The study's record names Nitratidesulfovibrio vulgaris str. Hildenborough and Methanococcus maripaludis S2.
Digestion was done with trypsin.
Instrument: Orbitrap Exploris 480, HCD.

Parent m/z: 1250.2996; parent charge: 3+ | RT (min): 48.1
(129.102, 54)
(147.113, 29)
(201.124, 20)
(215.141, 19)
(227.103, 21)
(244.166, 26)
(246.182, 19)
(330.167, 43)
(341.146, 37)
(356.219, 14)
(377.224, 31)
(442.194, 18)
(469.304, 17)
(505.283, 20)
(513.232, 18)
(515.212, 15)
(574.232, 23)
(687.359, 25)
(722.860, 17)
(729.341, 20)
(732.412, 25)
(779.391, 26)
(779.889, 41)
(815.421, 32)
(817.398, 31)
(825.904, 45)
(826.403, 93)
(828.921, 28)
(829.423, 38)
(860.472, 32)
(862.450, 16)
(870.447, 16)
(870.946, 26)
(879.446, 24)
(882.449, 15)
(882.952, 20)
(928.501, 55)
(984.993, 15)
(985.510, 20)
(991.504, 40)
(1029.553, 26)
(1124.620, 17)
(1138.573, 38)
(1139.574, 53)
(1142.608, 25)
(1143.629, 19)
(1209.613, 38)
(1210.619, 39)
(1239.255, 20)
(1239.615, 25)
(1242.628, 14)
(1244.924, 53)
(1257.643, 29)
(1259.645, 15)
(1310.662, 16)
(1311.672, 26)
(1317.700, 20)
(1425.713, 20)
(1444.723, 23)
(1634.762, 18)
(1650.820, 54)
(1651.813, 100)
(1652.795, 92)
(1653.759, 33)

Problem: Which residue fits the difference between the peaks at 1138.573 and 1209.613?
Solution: The peaks are 71.040 apart, matching alanine (A) with residue mass 71.037.

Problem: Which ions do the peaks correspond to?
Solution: y1 = 147.11; y2 = 246.18; y3 = 377.22; y4 = 505.28; y6 = 732.41; y7 = 860.47; y8 = 991.50; y9 = 1138.57; y10 = 1209.61; y11 = 1310.66; y14 = 1650.82; y14^2 = 825.90; y15^2 = 882.45; b2 = 201.12; b3 = 330.17; b5 = 574.23; b7 = 815.42; b8 = 928.50; b9 = 1029.55; b11 = 1257.64; b14^2 = 779.39; b15^2 = 828.92; b16^2 = 879.45; y1-18 = 129.10; y14-17^2 = 817.40; b10-18 = 1124.62; b13-18 = 1425.71; b16-18^2 = 870.45; b16-17^2 = 870.95; b18-17^2 = 984.99; int(IT) = 215.14; int(PE) = 227.10; int(PEN) = 341.15; int(PENT) = 442.19; int(PENTA) = 513.23; b14^2 iso1 = 779.89; b15^2 iso1 = 829.42; y15^2 iso1 = 882.95; y9 iso1 = 1139.57; y10 iso1 = 1210.62; y11 iso1 = 1311.67; y14 iso1 = 1651.81

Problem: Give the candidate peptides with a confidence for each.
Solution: ISEEDLKITIDGENVTLDLPENTAFMQNLQMVK (prob. 99%)